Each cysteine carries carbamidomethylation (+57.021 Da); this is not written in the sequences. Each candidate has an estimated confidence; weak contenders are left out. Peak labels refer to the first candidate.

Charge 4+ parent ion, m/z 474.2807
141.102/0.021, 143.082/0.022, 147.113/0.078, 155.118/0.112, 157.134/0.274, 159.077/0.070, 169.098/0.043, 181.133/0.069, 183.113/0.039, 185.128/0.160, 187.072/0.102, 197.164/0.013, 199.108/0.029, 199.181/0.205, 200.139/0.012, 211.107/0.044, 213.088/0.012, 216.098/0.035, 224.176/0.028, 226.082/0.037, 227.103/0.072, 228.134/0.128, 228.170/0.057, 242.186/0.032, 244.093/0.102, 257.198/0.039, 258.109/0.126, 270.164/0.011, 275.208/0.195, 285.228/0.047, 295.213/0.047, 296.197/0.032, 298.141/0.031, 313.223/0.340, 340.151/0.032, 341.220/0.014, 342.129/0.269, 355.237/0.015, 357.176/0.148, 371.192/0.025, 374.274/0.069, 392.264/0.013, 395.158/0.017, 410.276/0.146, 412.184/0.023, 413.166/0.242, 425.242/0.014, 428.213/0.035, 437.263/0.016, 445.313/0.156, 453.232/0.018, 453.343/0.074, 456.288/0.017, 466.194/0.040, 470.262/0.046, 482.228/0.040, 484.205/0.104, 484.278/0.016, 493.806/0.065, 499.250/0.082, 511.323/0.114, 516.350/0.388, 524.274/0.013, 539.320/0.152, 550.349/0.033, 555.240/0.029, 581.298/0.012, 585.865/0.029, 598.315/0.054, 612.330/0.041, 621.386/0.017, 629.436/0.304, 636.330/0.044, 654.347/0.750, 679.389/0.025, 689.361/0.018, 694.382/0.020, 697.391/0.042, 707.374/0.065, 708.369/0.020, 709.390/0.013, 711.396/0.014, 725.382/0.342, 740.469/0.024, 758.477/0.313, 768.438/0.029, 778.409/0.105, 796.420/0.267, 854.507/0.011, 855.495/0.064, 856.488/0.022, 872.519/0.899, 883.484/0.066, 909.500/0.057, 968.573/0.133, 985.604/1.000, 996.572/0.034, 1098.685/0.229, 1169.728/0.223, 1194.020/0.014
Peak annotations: y_1 +K = 147.113 | y_2 +K = 275.208 | y_3 +V = 374.274 | y_4 +A = 445.313 | y_5 +A = 516.350 | y_6 +L = 629.436 | y_7 +E = 758.477 | y_8 +N = 872.519 | y_9 +L = 985.604 | y_10 +I = 1098.685 | y_11 +A = 1169.728 | b_2 +KI = 242.186 | b_3 +A = 313.223 | b_4 +P = 410.276 | b_5 +E = 539.320 | b_5²⁺ = 270.164 | b_6 +D = 654.347 | b_7 +A = 725.382 | b_8 +A = 796.420 | b_9 +I = 909.500 | y_2-H2O = 257.198 | y_7-H2O = 740.469 | y_8-H2O = 854.507 | y_8-NH3 = 855.495 | y_9-NH3 = 968.573 | b_2-H2O = 224.176 | b_3-H2O = 295.213 | b_3-NH3 = 296.197 | b_4-H2O = 392.264 | b_6-H2O = 636.330 | b_7-H2O = 707.374 | b_8-H2O = 778.409 | a_3 = 285.228 | a_5 = 511.323 | a_7 = 697.391 | int(AP-CO) = 141.102 | int(AA) = 143.082 | int(IA-CO) = 157.134 | int(DA-CO) = 159.077 | int(AP) = 169.098 | int(IA) = 185.128 | int(DA) = 187.072 | int(PE-CO) = 199.108 | int(LN-CO) = 200.139 | int(NE-CO) = 216.098 | int(NE-H2O) = 226.082 | int(PE) = 227.103 | int(LN) = 228.134 | int(VK) = 228.170 | int(NE) = 244.093 | int(DAA) = 258.109 | int(APE) = 298.141 | int(ILN) = 341.220 | int(PED) = 342.129 | int(LAAV) = 355.237 | int(LNE) = 357.176 | int(DAAI) = 371.192 | int(APED) = 413.166 | int(NELA) = 428.213 | int(ILNE) = 470.262 | int(PEDAA) = 484.205
Shortlist: {"KIAPEDAAILNELAAVKK": 0.99}
PTMs: none
Calculated mass: 1893.0935 Da
Mass error: +0.1 ppm
Share of listed intensity explained: 86%
Cleavages seen: 16 of 17
Protein: peptidylprolyl isomerase (SMACR_06278, A0A8S9A301)
Position in protein: 340-357
Species: Sordaria macrospora
Neutral mass: 1893.094 Da
Order taken from the database: K1-I2

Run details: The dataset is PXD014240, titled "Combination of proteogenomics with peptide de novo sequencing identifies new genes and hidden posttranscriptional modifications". The sample originates from Sordaria macrospora. Experimental condition: strain: R19027 (wild type); genotype: wild type; genome: PRJNA391581; material: mycelium; time: 7 days; medium: BMM liquid medium; method: trypsin digestion, pH 8. Digestion enzyme: trypsin.